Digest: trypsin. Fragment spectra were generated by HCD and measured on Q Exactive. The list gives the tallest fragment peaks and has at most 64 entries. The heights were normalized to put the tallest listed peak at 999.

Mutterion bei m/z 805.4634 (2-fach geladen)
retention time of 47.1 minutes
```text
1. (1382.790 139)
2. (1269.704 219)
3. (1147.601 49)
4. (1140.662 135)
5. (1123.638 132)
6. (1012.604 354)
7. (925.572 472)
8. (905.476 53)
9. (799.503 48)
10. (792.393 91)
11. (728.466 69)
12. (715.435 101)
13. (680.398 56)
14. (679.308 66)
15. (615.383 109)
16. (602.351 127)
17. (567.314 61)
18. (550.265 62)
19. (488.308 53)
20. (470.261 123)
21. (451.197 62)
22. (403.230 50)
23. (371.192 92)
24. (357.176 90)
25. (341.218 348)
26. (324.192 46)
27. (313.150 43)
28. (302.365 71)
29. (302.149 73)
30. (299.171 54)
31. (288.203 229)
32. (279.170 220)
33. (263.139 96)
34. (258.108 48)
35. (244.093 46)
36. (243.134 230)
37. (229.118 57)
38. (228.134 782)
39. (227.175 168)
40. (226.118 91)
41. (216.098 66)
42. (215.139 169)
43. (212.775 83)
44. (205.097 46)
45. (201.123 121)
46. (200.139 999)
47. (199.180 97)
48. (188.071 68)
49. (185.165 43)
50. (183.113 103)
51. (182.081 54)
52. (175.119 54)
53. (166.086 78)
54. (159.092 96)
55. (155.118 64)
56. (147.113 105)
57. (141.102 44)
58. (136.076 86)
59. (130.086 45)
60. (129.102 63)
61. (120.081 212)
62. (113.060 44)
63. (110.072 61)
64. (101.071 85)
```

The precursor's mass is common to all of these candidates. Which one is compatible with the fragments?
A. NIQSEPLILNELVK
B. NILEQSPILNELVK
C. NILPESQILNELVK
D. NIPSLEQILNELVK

Option B, NILEQSPILNELVK.

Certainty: 99%
Annotated peaks: 101.071 = imm. Q, 129.102 = y1-H2O+, 130.086 = y1-NH3+, 147.113 = y1+, 199.180 = internal IL-CO, 200.139 = a2+, 215.139 = internal LE-CO, 216.098 = internal QS, 227.175 = internal IL, 228.134 = b2+, 243.134 = internal LE, 244.093 = internal NE, 258.108 = internal EQ, 313.150 = internal QSP, 324.192 = b3-NH3+, 341.218 = b3+, 357.176 = internal LNE, 371.192 = internal LEQ, 470.261 = b4+, 488.308 = y4+, 567.314 = internal PILNE, 602.351 = y5+, 680.398 = internal PILNEL, 715.435 = y6+, 925.572 = y8+, 1012.604 = y9+, 1123.638 = y10-NH3+, 1140.662 = y10+, 1269.704 = y11+, 1382.790 = y12+